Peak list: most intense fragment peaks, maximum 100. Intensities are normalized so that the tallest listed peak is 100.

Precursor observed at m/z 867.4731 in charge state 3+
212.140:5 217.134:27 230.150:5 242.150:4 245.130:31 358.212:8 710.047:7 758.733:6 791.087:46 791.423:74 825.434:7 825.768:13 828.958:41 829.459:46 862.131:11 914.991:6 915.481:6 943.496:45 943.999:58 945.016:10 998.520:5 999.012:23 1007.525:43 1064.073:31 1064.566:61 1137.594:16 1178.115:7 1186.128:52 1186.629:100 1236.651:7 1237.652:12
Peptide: KTPFLQGGDAGNREHLINNLIHR
Reliability: probable
PTMs: none
Precursor error: +9.3 ppm
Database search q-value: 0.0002
Protein: Large ribosomal subunit protein uL30 (rpl7, P11874)
Residues: 222-244
Measured neutral mass: 2599.397 Da
Residues whose order the peaks leave open: A10-R23
Ions assigned:
ion	m/z
y14++	828.958
y16++ +GD	914.991
y17++ +G	943.496
y18++ +Q	1007.525
y19++ +L	1064.073
y20++ +F	1137.594
y20+++	758.733
y21++ +P	1186.128
y21+++	791.087
y22++ +T	1236.651
b2 +KT	230.150
b6++	358.212
b8 +GG	829.459
y18-H2O++	998.520
y18-NH3++	999.012
b2-H2O	212.140
internal PF-CO	217.134
internal LQ	242.150
internal PF	245.130
y21+++ isotope	791.423
y17++ isotope	943.999
y19++ isotope	1064.566
y21++ isotope	1186.629

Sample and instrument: The sample was taken from Dictyostelium discoideum. The digesting enzyme was trypsin. The mass spectrometer used was Q Exactive, with HCD as the fragmentation method.